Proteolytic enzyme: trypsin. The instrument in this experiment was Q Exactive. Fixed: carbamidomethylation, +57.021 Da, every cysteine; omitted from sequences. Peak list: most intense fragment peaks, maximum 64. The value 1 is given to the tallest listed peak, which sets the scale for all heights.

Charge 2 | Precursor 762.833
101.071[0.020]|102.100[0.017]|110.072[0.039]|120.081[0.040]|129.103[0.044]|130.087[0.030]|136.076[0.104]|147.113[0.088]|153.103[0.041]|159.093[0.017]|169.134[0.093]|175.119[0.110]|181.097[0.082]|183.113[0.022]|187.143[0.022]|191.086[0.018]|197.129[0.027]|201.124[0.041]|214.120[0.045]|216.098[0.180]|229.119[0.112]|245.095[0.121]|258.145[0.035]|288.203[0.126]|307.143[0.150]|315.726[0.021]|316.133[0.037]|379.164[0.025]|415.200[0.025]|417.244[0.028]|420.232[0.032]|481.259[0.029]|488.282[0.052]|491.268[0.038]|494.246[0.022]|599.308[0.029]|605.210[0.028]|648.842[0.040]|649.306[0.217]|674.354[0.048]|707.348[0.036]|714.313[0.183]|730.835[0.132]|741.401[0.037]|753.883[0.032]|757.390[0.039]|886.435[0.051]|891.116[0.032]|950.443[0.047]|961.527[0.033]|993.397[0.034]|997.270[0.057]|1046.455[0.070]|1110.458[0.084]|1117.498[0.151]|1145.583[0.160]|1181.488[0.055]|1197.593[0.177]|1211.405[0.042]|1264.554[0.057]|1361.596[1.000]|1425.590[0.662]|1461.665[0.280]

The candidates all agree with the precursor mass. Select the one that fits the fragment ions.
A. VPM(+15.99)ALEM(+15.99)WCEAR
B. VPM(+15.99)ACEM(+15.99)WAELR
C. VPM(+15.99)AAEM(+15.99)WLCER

Select B (VPM(+15.99)ACEM(+15.99)WAELR). Matched b and y ion counts: 6 for A, 11 for B and 6 for C.

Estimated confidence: very high
Marked peaks: 1361.596 [y11-CH4SO], 1425.590 [y11], 730.835 [p-CH4SO(2+)], 288.203 [y2], 175.119 [y1], 169.134 [a2], 1110.458 [y8], 1181.488 [y9], 488.282 [y4], 886.435 [y7-CH4SO], 674.354 [y5], 950.443 [y7], 316.133 [internal PM(+15.99)A], 417.244 [y3], 197.129 [b2], 415.200 [b4], 159.093 [immonium W]